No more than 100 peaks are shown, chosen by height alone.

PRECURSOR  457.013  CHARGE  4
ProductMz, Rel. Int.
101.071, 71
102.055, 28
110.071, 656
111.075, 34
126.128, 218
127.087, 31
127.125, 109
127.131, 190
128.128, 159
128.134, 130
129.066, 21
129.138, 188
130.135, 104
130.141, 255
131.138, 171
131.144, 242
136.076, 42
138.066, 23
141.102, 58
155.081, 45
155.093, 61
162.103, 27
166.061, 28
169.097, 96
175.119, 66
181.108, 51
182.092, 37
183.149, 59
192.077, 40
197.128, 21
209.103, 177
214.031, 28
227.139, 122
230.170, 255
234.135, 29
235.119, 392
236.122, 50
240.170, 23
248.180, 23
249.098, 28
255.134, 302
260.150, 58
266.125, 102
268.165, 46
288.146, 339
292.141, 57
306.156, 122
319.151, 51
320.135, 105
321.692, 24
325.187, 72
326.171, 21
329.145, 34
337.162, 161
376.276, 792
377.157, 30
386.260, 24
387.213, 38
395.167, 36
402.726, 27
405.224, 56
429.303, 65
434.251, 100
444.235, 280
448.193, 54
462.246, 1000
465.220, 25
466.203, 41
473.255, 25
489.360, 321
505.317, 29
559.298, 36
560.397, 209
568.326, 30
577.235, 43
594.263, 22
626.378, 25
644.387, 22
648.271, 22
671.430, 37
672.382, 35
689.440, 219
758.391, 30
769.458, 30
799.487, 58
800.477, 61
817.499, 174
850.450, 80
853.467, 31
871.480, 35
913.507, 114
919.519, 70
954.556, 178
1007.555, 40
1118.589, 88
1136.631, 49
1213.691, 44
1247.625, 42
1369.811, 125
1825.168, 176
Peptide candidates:
1. HPAVGPIQAHQEALK[+229.1629] (very high)
Mods: a TMT 6/10/11-plex tag on K15; Formula: C79[13C]4H134N23[15N]O22; Bonds covered: 12 of 14; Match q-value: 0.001; Measured neutral mass: 1824.023 Da
Marked peaks: imm(Q) = 101.071, imm(E) = 102.055, imm(H) = 110.071, imm(H) M+1 = 111.075, reporter = 126.128, internal GP-CO = 127.087, reporter = 127.125, reporter = 127.131, reporter = 128.128, reporter = 128.134, reporter = 129.138, reporter = 130.135, reporter = 130.141, reporter = 131.138, reporter = 131.144, internal PA-CO = 141.102, internal GP = 155.081, internal PA = 169.097, internal AH-CO = 181.108, internal AH = 209.103, whole tag = 230.170, b2 = 235.119, b2 M+1 = 236.122, internal HQ = 266.125, internal PAV = 268.165, b3-H2O = 288.146, b3 = 306.156, internal PAVG = 325.187, internal QEA = 329.145, internal QAH = 337.162, y1 = 376.276, internal HQE-H2O = 377.157, b4-H2O = 387.213, internal HQE = 395.167, b4 = 405.224, a5 = 434.251, b5-H2O = 444.235, b5 = 462.246, internal QAHQ = 465.220, internal AHQE = 466.203, y2 = 489.360, b6 = 559.298, y3 = 560.397, y8-H2O²⁺ = 568.326, a7 = 644.387, y4-H2O = 671.430, b7 = 672.382, y4 = 689.440, y5-H2O = 799.487, y5-NH3 = 800.477, y5 = 817.499, b9-H2O = 853.467, b9 = 871.480, y6 = 954.556, b11-H2O = 1118.589, y8-NH3 = 1136.631, b12-H2O = 1247.625

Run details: This sample is of Homo sapiens origin. The sample: material: esophageal biopsy; multiplexed: Barrett's esophagus, paired adjacent normal and non-Barrett's control biopsies. The protease used was trypsin. Note that the instrument was Q Exactive HF-X. Fragment m/z values are singly charged equivalents where a charge could be assigned, and as recorded otherwise.